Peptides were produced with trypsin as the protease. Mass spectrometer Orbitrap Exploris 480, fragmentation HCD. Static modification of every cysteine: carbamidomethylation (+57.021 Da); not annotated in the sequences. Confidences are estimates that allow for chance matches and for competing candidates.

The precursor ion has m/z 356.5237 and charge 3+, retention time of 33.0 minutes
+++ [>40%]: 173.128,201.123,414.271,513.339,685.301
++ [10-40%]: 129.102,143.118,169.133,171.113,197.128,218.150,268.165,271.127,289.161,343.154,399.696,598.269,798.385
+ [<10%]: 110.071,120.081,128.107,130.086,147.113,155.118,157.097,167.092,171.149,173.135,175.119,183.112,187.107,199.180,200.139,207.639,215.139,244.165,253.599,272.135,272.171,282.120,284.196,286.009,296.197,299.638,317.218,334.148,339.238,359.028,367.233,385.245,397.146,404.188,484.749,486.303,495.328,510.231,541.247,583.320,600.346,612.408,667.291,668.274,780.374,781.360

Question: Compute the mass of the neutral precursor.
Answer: It is 1066.549 Da, since (m/z − 1.00728) × 3 gives that value.

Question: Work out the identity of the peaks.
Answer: immonium H 110.071, a2 129.102, b2 157.097, y1 175.119, y4++ 271.127, y2-NH3 272.135, internal SGH 282.120, internal GIL 284.196, y2 289.161, y5++ 299.638, y6-H2O++ 334.148, y6++ 343.154, internal SGHD 397.146, y7++ 399.696, y3 404.188, y9++ 484.749, y4 541.247, y5 598.269, y6-H2O 667.291, y6-NH3 668.274, y6 685.301, y7-H2O 780.374, y7-NH3 781.360, y7 798.385

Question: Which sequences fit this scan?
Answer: VGILSGHDNR, probability 99%

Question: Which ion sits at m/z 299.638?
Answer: The peak at m/z 299.638 is y5++: the last 5 residues (GHDNR), charge 2+.